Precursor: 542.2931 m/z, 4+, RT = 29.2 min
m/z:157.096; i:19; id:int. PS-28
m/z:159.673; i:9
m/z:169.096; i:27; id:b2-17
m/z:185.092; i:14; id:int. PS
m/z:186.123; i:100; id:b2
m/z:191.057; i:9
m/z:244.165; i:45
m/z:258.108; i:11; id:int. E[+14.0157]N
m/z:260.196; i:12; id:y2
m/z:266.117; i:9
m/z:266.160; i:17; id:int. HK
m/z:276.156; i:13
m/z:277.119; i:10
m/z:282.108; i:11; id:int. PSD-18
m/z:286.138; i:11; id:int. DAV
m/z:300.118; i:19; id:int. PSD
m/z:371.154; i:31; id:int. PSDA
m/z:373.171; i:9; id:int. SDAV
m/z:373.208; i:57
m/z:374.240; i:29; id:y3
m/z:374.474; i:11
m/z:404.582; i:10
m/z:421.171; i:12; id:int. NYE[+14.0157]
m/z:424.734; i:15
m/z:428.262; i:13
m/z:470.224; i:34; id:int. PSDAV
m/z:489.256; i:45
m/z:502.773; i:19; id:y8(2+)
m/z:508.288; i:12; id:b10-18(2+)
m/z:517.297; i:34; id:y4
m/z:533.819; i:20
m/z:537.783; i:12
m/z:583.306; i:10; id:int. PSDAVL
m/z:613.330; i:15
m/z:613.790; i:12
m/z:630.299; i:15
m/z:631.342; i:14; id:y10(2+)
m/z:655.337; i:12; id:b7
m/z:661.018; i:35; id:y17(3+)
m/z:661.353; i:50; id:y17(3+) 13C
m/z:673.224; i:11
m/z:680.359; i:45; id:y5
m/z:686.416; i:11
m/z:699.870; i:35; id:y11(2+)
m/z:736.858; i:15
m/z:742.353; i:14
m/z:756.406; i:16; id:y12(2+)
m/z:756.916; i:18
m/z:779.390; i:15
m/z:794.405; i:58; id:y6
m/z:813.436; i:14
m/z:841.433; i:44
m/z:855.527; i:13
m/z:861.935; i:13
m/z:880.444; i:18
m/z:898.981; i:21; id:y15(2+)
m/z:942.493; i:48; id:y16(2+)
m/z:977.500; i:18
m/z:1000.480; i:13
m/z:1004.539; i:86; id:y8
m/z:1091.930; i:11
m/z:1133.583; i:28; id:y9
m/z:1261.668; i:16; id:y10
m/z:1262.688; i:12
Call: GKPSDAVLHKEPLNYE[+14.0157]NIK
Posterior probability: 90%
Matched intensity: 62% | Backbone bonds with an ion: 13 of 18 | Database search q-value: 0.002 | From protein: succinate dehydrogenase (Fjoh_0676, A5FM52) | Measured neutral mass: 2165.143 Da | Order not shown by the fragments: G1-K2, D5-V7, P12-L13, I18-K19

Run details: The biological source of the sample is Flavobacterium johnsoniae UW101. Sample conditions: strain: UW101; extract: SDS-PAGE gel bands, trypsin digest. Digestion of the proteins employed trypsin. MS/MS acquired on Orbitrap Fusion Lumos.